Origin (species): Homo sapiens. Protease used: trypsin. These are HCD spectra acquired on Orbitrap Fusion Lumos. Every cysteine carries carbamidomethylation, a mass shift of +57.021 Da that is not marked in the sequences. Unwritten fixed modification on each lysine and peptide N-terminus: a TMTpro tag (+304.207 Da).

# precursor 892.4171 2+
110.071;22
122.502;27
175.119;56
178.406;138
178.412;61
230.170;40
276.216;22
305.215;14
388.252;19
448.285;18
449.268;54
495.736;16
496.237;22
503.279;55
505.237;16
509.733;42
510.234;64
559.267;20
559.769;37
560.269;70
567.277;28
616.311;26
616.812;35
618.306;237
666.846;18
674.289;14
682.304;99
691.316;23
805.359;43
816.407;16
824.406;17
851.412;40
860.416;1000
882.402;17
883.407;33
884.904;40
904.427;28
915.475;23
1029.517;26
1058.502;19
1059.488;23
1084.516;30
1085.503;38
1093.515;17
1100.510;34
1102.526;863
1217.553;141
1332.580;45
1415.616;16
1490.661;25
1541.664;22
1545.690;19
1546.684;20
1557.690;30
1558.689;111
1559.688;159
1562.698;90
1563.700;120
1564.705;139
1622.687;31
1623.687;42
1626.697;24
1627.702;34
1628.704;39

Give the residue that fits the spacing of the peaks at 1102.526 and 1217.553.
Delta = 115.027; match: aspartate (D) (residue mass 115.027).

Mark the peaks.
y1+: 175.119
tag ion: 305.215
b2-CH4SO+: 503.279
y4+: 505.237
b2+: 567.277
b3-CH4SO+: 618.306
y5-NH3+: 674.289
b3+: 682.304
y5+: 691.316
y6+: 805.359
b5-CH4SO+: 816.407
p-CH4SO++: 860.416
p-H2O++: 883.407
y7+: 904.427
b6-CH4SO+: 915.475
b7-CH4SO+: 1029.517
y9-H2O+: 1084.516
y9-NH3+: 1085.503
b7+: 1093.515
y9+: 1102.526
y10+: 1217.553
y11+: 1332.580

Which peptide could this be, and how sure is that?
M[+15.9949]DDPTVNWSNER
Estimated probability: 99%

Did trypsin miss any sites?
None.

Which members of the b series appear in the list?
b2, b3 and b7.

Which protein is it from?
Eukaryotic peptide chain release factor GTP-binding subunit ERF3A (GSPT1, P15170), residues 222 to 233.

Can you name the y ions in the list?
y1, y4, y5, y6, y7, y9, y10 and y11.